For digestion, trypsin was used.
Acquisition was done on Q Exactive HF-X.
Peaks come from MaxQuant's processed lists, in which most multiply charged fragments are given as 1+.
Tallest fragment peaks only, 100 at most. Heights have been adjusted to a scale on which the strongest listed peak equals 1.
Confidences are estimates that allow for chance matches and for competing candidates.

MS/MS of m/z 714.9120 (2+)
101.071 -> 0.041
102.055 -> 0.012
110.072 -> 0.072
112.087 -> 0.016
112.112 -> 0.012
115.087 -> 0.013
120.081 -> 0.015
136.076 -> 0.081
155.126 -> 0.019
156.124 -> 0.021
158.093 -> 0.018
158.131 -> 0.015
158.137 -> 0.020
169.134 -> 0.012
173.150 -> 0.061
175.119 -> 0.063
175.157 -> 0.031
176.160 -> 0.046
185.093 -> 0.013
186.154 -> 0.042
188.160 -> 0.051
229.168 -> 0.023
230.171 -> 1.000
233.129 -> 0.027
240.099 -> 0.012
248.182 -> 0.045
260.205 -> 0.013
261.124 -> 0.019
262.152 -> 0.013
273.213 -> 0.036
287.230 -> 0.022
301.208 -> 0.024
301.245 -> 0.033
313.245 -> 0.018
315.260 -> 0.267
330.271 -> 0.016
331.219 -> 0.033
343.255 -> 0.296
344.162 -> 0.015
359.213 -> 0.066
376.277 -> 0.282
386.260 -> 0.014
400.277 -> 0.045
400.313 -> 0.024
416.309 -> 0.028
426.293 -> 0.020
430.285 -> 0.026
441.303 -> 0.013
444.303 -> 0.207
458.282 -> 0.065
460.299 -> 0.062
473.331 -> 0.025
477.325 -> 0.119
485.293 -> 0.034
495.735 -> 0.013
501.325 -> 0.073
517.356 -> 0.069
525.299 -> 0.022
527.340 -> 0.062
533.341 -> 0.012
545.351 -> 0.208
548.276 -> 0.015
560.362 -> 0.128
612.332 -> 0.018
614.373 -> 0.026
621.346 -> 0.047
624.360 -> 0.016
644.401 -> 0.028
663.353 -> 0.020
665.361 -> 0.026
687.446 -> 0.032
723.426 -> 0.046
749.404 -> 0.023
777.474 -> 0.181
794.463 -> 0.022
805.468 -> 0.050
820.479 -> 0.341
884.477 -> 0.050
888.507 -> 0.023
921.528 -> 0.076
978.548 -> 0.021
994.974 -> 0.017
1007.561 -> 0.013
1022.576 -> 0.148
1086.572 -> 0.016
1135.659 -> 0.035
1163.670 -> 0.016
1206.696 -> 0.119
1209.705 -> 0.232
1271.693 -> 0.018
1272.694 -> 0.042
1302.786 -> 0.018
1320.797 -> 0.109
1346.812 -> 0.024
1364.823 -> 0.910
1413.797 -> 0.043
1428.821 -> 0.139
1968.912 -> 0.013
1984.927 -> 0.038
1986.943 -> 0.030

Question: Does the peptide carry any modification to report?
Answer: Reportable modification: yes; a TMT 6/10/11-plex tag on the N-terminus, oxidation on M6 and a TMT 6/10/11-plex tag on K8.

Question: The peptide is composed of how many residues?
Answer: 8 residues long.

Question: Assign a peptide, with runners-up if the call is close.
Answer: {"[TMT6plex]-ITTPYM[Oxidation]TK[TMT6plex]": "99%"}

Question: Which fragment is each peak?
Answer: 136.08 (Y immonium); 230.17 (tag ion); 315.26 (a1+); 343.26 (b1+); 376.28 (y1+); 416.31 (a2+); 426.29 (b2-H2O+); 444.30 (b2+); 460.30 (y2-NH3+); 477.33 (y2+); 517.36 (a3+); 527.34 (b3-H2O+); 545.35 (b3+); 560.36 (y3-CH4SO+); 624.36 (y3+); 723.43 (y4-CH4SO+); 777.47 (a5+); 805.47 (b5+); 820.48 (y5-CH4SO+); 884.48 (y5+); 888.51 (b6-CH4SO+); 921.53 (y6-CH4SO+); 1022.58 (y7-CH4SO+); 1086.57 (y7+); 1428.82 (parent+)

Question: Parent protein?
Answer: DNA-directed RNA polymerases I, II, and III subunit RPABC2 (POLR2F, P61218), residues 52 to 59.